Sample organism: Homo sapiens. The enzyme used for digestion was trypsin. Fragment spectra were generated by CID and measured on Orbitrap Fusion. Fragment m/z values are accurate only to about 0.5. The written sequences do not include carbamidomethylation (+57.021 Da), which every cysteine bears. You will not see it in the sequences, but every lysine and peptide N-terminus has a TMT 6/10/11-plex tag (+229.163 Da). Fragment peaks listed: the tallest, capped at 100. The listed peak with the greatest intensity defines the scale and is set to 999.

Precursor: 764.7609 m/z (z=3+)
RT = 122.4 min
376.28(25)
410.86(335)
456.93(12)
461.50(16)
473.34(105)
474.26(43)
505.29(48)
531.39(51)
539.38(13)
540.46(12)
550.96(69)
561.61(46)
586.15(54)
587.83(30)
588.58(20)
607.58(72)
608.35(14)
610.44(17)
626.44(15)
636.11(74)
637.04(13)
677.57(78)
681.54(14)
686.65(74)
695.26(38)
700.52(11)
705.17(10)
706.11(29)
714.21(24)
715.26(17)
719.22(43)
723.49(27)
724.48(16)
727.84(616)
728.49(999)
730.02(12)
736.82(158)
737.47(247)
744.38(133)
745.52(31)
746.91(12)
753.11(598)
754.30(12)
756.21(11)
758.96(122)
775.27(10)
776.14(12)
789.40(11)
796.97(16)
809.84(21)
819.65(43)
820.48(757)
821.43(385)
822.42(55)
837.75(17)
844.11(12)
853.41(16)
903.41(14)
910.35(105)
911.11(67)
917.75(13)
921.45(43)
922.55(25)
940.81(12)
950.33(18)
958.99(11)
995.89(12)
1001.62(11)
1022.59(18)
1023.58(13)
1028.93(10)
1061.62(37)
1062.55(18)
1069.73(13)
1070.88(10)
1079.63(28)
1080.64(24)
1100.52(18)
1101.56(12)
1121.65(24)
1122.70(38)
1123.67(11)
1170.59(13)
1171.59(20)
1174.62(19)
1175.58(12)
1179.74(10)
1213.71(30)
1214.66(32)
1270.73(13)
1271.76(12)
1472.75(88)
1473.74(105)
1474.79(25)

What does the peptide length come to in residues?
18 residues in total.

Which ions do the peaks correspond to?
y5 at 820.48, b13-H2O^2 at 727.84, y5 M+1 at 821.43, y5^2 at 410.86, b13^2 at 736.82, b6 at 744.38, precursor-H2O^3 at 758.96, b13 at 1472.75, b12-H2O^2 at 677.57, b11^2 at 636.11, b10^2 at 607.58, b9^2 at 550.96, y6 at 921.45, y8-H2O at 1061.62, b6 M+1 at 745.52, b10 at 1213.71, y9-H2O^2 at 587.83, y8 at 1079.63, y4 at 723.49, y1 at 376.28, y6 M+1 at 922.55, y8 M+1 at 1080.64, y8-H2O M+1 at 1062.55, y4 M+1 at 724.48

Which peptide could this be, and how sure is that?
GATATLPCVLGTTPPSYK, 99%

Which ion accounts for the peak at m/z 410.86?
m/z 410.86 is identified as y5^2, representing the last 5 residues (PPSYK), charge 2+.

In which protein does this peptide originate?
Hyaluronan and proteoglycan link protein 2 (HAPLN2, Q9GZV7), residues 50 to 67.

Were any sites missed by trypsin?
Count: 0.

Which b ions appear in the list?
b6, b9, b10, b11 and b13.